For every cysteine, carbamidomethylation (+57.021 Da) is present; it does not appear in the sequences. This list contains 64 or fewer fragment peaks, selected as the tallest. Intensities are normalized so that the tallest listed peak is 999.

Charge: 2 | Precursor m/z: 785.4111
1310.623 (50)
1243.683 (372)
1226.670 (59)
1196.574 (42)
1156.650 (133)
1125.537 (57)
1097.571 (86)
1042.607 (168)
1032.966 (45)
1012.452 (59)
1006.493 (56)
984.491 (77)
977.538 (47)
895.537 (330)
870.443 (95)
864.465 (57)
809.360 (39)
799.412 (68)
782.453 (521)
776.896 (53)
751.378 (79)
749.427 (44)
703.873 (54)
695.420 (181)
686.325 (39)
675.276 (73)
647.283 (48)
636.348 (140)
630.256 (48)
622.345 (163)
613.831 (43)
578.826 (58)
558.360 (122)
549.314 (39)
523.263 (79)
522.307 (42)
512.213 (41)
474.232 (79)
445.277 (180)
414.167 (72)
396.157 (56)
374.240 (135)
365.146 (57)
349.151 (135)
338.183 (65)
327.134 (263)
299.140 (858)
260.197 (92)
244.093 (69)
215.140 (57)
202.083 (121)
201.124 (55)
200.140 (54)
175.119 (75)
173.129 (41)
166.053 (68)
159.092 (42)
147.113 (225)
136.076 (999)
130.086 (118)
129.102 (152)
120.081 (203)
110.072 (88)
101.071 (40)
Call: YYSNFISHLANIK
Match confidence: near certain, 99%
Modifications: none
Molecular formula: C74H108N18O20
Intensity explained: 80%
Source protein: Carbonic anhydrase 6 (CA6, P23280)
Organism: Homo sapiens
Measured neutral mass: 1568.808 Da
Interpreted peaks:
- 147.113: y1
- 260.197: y2
- 374.240: y3
- 445.277: y4
- 558.360: y5
- 695.420: y6
- 782.453: y7
- 895.537: y8
- 1042.607: y9
- 1156.650: y10
- 578.826: y10^2+
- 1243.683: y11
- 622.345: y11^2+
- 703.873: y12^2+
- 327.134: b2
- 414.167: b3
- 675.276: b5
- 1012.452: b8
- 1125.537: b9
- 1196.574: b10
- 1310.623: b11
- 129.102: y1-H2O
- 130.086: y1-NH3
- 613.831: y11-NH3^2+
- 396.157: b3-H2O
- 299.140: a2
- 647.283: a5
- 776.896: prec-NH3^2+
- 173.129: int. IS-CO
- 201.124: int. IS
- 202.083: int. SN
- 338.183: int. ISH
- 349.151: int. SNF
- 365.146: int. YSN
- 512.213: int. YSNF
- 110.072: imm H
- 120.081: imm F
- 136.076: imm Y

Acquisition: Organism of origin: Homo sapiens. Experimental condition: material: stimulated saliva; extract: LysC and trypsin digest; method: nano-LC C18 reversed phase, Q Exactive HF, top12 DDA HCD. Ions fragmented via HCD.